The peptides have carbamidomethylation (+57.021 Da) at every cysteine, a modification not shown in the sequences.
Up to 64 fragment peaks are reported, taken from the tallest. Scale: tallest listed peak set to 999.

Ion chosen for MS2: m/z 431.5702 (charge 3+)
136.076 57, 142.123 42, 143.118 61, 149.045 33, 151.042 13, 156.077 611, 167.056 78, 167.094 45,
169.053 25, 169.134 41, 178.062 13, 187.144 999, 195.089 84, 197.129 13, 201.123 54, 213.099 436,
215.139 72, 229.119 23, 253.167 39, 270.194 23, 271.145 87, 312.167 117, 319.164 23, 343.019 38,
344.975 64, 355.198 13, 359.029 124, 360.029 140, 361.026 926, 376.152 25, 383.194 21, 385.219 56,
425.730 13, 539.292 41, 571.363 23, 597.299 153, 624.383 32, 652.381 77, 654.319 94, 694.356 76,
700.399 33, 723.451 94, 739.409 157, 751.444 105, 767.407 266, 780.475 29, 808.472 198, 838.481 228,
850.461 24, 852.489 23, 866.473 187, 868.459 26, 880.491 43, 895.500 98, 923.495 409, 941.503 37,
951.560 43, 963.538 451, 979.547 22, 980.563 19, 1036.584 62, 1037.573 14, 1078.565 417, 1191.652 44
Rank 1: TLDIRPDGIVGH
Reliability: high
Alternative assignments: none found
Formula: C56H93N17O18 | Mass error: +0.2 ppm | Share of listed intensity explained: 47% | Backbone bonds with an ion: 10 of 11 | Protein match: Fatty acid synthase (LOC113498344, A0A7E5W0P0) | Residues whose order the peaks leave open: D7-G8
Annotation: 156.077: y1 | 187.144: a2 | 195.089: y2-H2O | 197.129: b2-H2O | 201.123: internal LD-CO | 213.099: y2 | 215.139: b2 | 229.119: internal LD | 270.194: internal IR | 312.167: y3 | 383.194: internal PDGI | 385.219: internal DIR | 425.730: y8++ | 597.299: y6 | 694.356: y7 | 850.461: y8 | 868.459: b8 | 963.538: y9 | 1078.565: y10 | 1191.652: y11

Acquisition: The study's record names Spodoptera frugiperda and Trichoplusia ni. Conditions of this sample: strain: High Five; material: cells; extract: tryptic peptides, high pH reversed-phase prefractionated; method: MaxQuant Andromeda peak list, HCD FTMS. The proteins had been digested by trypsin. The peak lists were processed by MaxQuant, which moves fragments of known charge to their 1+ m/z.